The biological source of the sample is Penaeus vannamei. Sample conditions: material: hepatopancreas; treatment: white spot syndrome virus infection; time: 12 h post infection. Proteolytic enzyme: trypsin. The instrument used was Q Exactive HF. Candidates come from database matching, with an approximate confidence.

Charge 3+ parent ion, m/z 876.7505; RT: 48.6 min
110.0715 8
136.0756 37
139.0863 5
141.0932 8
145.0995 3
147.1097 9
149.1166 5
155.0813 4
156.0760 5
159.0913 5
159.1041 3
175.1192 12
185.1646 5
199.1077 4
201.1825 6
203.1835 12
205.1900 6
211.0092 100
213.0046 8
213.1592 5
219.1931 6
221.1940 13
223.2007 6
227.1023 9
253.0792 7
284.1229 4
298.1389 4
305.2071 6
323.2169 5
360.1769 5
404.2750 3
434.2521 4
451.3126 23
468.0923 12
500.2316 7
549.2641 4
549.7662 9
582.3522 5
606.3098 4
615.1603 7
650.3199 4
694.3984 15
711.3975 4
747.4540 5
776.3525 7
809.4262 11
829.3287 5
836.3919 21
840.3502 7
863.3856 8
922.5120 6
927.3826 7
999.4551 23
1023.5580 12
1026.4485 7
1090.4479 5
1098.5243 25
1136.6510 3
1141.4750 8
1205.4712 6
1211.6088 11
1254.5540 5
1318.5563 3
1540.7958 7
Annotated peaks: 136.0756 -> immonium Y, 175.1192 -> y1, 434.2521 -> b1, 549.2641 -> y5, 776.3525 -> y8-CH4SO, 836.3919 -> b5, 840.3502 -> y8, 863.3856 -> y9-CH4SO, 927.3826 -> y9, 999.4551 -> b6, 1026.4485 -> y10-CH4SO, 1090.4479 -> y10, 1098.5243 -> b7, 1141.4750 -> y11-CH4SO, 1205.4712 -> y11, 1211.6088 -> b8, 1254.5540 -> y12-CH4SO, 1318.5563 -> y12
Likeliest peptide: [iTRAQ8plex]-ETDADYVLVLDYSGSM[Oxidation]STADR [firm]
Elemental formula: C104[13C]7H174N27[15N]O43S
Monoisotopic mass: 2627.2215 Da
Intensity explained: 33%
Bonds covered: 12 of 20
Species: Penaeus vannamei
Stretches of unproven order: T2-D5, G14-M16, S17-D20